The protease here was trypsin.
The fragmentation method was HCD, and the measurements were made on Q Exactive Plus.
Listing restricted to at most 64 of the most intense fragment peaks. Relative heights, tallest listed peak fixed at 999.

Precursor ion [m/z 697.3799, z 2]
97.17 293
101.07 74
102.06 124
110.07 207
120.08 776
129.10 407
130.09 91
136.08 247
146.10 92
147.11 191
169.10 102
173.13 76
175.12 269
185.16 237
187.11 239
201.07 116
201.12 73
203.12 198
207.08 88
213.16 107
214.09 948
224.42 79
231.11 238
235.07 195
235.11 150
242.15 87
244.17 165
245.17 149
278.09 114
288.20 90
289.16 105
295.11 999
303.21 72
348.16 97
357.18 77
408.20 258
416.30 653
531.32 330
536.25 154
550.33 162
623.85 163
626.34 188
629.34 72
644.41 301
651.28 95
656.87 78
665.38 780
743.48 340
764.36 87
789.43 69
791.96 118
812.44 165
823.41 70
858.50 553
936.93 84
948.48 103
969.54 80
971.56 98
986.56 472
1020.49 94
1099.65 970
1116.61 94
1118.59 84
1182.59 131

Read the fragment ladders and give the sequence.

The neutral mass calculated from the precursor m/z 697.3799 and charge 2+ is 1392.745 Da.

y series, reading in from the C-terminus, initial value water plus a proton (19.018):
y1 147.11: +128.09 = K
y2 303.21: +156.10 = R
y3 416.30: +113.09 = L/I
y4 531.32: +115.02 = D
y5 644.41: +113.09 = L/I
y6 743.48: +99.07 = V
y7 858.50: +115.02 = D
y8 986.56: +128.06 = Q
y9 1099.65: +113.09 = L/I
Whole peptide (MH+) minus the last y ion: 294.10 = a gap that may be F + M(+15.99), or M + Y (this step gives no order)

b series (read from the N-terminus; start 1.007, a proton):
b2 295.11: +294.10 = a gap that may be F + M(+15.99), or M + Y (this step gives no order)
b3 408.20: +113.09 = L/I
b4 536.25: +128.05 = Q
b5 651.28: +115.03 = D

From these steps alone: <294.10>LQDVLDLRK. Mass does not tell L from I, so L stands for either.

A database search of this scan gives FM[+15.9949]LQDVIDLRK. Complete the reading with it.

294.10: FM[+15.9949], 294.104 by calculation
Peptide mass: 1392.744 Da (calculated).

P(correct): 99%
Fragment annotation: 101.07 = immonium Q; 120.08 = immonium F; 129.10 = y1-H2O; 130.09 = y1-NH3; 147.11 = y1; 185.16 = int(VI-CO); 213.16 = int(VI); 231.11 = b2-CH4SO; 242.15 = int(LQ); 295.11 = b2; 303.21 = y2; 357.18 = int(LQD); 408.20 = b3; 416.30 = y3; 531.32 = y4; 536.25 = b4; 550.33 = y9++; 623.85 = y10++; 644.41 = y5; 651.28 = b5; 665.38 = p-CH4SO++; 743.48 = y6; 858.50 = y7; 969.54 = y8-NH3; 986.56 = y8; 1099.65 = y9